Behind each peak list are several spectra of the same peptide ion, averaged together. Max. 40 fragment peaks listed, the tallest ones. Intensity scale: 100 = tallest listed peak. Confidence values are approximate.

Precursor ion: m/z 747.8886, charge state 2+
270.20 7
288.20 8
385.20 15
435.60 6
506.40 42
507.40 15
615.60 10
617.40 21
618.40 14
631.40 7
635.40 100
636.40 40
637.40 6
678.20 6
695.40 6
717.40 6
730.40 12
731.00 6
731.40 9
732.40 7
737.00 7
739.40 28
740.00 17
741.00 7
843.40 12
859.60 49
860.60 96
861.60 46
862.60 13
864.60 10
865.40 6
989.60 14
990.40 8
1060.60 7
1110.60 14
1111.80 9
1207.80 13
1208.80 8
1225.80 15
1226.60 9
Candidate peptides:
  LRDFVNDEAFIR - 99%
Explained intensity: 69%
Order taken from the database: L1-R2, F4-V5, N6-D7, I11-R12
Peak assignments: 288.20 (y2), 435.60 (y3), 506.40 (y4), 635.40 (y5), 864.60 (y7), 1110.60 (y9), 1225.80 (y10), 385.20 (b3), 631.40 (b5), 860.60 (b7), 989.60 (b8), 1060.60 (b9), 1207.80 (b10), 617.40 (y5-H2O), 843.40 (b7-NH3), 717.40 (a6), 507.40 (y4 13C), 636.40 (y5 13C), 861.60 (b7 13C), 865.40 (y7 13C), 990.40 (b8 13C)

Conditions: The analysed material came from Danio rerio. Fragmentation type: CID. Expect fragment mass errors of up to 0.5 m/z.